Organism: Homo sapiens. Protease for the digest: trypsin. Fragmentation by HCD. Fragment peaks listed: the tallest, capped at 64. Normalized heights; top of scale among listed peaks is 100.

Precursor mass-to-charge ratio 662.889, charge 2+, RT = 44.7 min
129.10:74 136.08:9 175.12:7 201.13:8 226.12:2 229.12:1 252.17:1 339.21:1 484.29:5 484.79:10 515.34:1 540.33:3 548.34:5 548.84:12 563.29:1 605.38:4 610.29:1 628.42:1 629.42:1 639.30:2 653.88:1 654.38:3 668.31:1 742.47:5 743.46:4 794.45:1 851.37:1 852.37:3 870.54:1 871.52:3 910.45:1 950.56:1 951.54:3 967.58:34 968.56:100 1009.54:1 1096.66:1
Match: DLKPQ(deam)NLLINR
Estimated confidence: likely
Next best: DLKPQN(deam)LLINR (unlikely)
The doubt is over which residue is modified.
From protein: Cyclin-dependent kinase 5 (CDK5, Q00535)
Residues: 126-136
Taxon: Homo sapiens
Peak labels for the first candidate:
129.10 74 ?
136.08 9 ?
175.12 7 y1
201.13 8 a2
226.12 2 ?
229.12 1 b2
252.17 1 ?
339.21 1 b3-18
484.29 5 ?
484.79 10 y8^2
515.34 1 y4
540.33 3 ?
548.34 5 ?
548.84 12 y9^2
563.29 1 ?
605.38 4 y10^2
610.29 1 ?
628.42 1 y5
629.42 1 ?
639.30 2 ?
653.88 1 parent-18^2
654.38 3 parent-17^2
668.31 1 ?
742.47 5 y6
743.46 4 ?
794.45 1 ?
851.37 1 ?
852.37 3 ?
870.54 1 ?
871.52 3 y7
910.45 1 ?
950.56 1 ?
951.54 3 y8-17
967.58 34 ?
968.56 100 y8
1009.54 1 ?
1096.66 1 y9